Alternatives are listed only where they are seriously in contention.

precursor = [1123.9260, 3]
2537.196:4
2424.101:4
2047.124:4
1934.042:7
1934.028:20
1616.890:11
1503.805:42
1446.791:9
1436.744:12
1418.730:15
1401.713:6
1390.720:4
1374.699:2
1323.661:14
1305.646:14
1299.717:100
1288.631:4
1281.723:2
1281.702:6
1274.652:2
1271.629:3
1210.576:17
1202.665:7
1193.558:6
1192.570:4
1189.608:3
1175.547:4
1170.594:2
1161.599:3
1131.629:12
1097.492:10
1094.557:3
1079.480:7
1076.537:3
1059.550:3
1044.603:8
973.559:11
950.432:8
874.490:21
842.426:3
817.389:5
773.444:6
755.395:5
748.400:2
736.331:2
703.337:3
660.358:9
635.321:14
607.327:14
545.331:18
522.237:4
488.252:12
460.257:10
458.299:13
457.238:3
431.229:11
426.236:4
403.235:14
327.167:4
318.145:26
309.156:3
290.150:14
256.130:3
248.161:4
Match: TQGGLTYNDFLLLPGYIGFPASAVTLDSPITK (confidence 0.99)
Mods: none | Chemical formula: C157H241N35O47 | Theoretical neutral mass: 3368.7544 Da | Precursor error: +0.5 ppm | Organism: Sordaria macrospora | Measured neutral mass: 3368.756 Da | Order taken from the database: T1-L5, T6-D9, P14-Y16, P29-I30, T31-K32
Fragment ions: y2 = 248.16 | int PAS = 256.13 | int PGY = 318.15 | int PASA = 327.17 | int PASAV = 426.24 | int LPGY = 431.23 | b5 = 457.24 | y4 = 458.30 | int PGYIG = 488.25 | y5 = 545.33 | int PGYIGF = 635.32 | y6 = 660.36 | b7-H2O = 703.34 | y7 = 773.44 | b8-H2O = 817.39 | y8 = 874.49 | b9 = 950.43 | y9 = 973.56 | y10 = 1044.60 | b10-H2O = 1079.48 | b10 = 1097.49 | y11 = 1131.63 | b11-H2O = 1192.57 | b11-NH3 = 1193.56 | y12 = 1202.67 | b11 = 1210.58 | y13-H2O = 1281.70 | y13 = 1299.72 | b12-H2O = 1305.65 | b12 = 1323.66 | b13-H2O = 1418.73 | b13 = 1436.74 | y14 = 1446.79 | y15 = 1503.81 | y16 = 1616.89 | y19 = 1934.03 | y20 = 2047.12

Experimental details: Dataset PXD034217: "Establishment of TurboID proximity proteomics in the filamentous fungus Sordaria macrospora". The sample originates from Sordaria macrospora. Experimental condition: material: mycelium; medium: Sordaria Westergaard's medium with 50 nM biotin and 40 mg/L arginine; time: 4 days growth; treatment: biotin boost 10 µM, 30 min; extract: biotin affinity purification (Strep-Tactin). Enzyme: trypsin. MS/MS acquired on Q Exactive HF. These are deconvoluted peaks, so an ion of higher charge, the precursor included, can appear at its 1+ m/z.